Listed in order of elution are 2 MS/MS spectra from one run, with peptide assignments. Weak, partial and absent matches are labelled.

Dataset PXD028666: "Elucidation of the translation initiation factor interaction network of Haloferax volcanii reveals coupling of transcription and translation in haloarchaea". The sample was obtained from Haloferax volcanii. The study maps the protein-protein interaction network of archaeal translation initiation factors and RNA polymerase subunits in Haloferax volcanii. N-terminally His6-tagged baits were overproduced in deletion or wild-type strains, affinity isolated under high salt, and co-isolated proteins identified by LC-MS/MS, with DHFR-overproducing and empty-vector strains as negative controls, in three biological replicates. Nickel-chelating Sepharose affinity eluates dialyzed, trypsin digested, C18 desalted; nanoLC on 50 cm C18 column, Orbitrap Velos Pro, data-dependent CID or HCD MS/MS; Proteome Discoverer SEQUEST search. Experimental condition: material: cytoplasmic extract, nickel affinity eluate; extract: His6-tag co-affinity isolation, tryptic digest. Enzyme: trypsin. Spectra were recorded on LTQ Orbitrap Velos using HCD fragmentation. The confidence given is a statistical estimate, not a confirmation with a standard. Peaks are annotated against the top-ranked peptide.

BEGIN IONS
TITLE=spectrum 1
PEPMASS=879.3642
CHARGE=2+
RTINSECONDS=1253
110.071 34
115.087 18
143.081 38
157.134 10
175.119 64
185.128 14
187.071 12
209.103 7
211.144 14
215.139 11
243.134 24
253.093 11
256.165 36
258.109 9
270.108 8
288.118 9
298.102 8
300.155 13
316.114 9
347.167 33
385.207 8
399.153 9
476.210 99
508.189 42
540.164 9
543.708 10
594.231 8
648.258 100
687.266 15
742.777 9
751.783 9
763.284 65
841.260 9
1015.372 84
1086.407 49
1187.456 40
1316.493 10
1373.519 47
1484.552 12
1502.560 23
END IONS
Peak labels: imm(H) = 110.071; a2 = 115.087; b2 = 143.081; internal AL-CO = 157.134; y1 = 175.119; internal AL = 185.128; internal EG = 187.071; internal AH = 209.103; internal LE-CO = 215.139; internal LE = 243.134; internal HD = 253.093; b3 = 256.165; internal GET-H2O = 270.108; internal GET = 288.118; internal EGE-H2O = 298.102; internal LEG = 300.155; internal EGE = 316.114; y3 = 347.167; b4 = 385.207; y4 = 476.210; y9 2+ = 508.189; y10 2+ = 543.708; y11 2+ = 594.231; y6 = 648.258; y13 2+ = 687.266; y14-H2O 2+ = 742.777; y14 2+ = 751.783; y7 = 763.284; y9 = 1015.372; y10 = 1086.407; y11 = 1187.456; y12 = 1316.493; y13 = 1373.519; y14-H2O = 1484.552; y14 = 1502.560
Candidate peptides:
  AALEGETAHDDGDEGDR (confidence 0.99)
Precursor mass error: +0.1 ppm; Backbone bonds with an ion: 12 of 16; From protein: GTP-binding protein (JK351_06720, A0A8T5CPA8); Residues: 232-248; Residues whose order the peaks leave open: H9-D10, G12-D13, G15-D16

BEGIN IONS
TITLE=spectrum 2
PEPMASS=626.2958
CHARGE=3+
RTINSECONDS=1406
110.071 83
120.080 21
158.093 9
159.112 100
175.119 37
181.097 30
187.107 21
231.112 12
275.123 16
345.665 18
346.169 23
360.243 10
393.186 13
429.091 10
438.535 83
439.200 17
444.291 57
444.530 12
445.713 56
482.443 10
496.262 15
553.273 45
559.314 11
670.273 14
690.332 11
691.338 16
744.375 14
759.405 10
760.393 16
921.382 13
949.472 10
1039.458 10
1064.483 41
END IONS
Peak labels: none made
Candidate peptides: unidentified